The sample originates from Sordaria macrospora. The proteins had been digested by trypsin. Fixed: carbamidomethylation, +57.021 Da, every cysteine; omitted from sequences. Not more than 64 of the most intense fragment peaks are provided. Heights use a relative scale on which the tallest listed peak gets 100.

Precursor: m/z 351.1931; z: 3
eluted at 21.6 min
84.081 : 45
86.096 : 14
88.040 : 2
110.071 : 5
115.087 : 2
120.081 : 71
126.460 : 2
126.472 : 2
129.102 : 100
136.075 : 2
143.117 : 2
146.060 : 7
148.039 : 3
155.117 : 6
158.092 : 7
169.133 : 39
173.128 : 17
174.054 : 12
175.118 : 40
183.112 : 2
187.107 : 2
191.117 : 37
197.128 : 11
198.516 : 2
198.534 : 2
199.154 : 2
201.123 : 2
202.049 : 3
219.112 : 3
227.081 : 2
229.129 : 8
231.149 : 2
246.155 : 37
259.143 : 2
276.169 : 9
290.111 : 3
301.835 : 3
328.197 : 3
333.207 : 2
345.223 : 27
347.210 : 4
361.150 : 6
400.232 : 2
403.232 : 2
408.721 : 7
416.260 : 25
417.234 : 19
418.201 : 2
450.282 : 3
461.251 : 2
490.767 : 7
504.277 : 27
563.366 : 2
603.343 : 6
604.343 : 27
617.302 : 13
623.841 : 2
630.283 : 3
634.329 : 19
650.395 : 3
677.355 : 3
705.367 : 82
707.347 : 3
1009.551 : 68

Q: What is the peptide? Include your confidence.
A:
1) AFKAW[Dioxidation]AVAR (prob. 0.90)

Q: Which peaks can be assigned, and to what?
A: 84.081 = imm K-NH3, 120.081 = imm F, 158.092 = y1-NH3, 175.118 = y1, 191.117 = a2, 219.112 = b2, 229.129 = y2-NH3, 246.155 = y2, 276.169 = internal FK, 290.111 = internal AW[Dioxidation], 328.197 = y3-NH3, 345.223 = y3, 347.210 = b3, 361.150 = internal AW[Dioxidation]A, 400.232 = b4-H2O, 408.721 = y7-NH3²⁺, 416.260 = y4, 417.234 = y7²⁺, 490.767 = y8²⁺, 617.302 = y5-NH3, 634.329 = y5, 705.367 = y6, 707.347 = b6

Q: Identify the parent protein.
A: Albumin (ALB, P02768, Homo sapiens), residues 234 to 242.

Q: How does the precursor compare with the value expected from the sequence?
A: The calculated m/z comes out at 351.1943, for an error of -3.4 ppm.

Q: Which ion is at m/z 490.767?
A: Peak at m/z 490.767, assigned y8²⁺: the last 8 residues (FKAWAVAR), charge 2+.

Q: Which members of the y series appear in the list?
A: y1, y2, y3, y4, y5, y6, y7 and y8.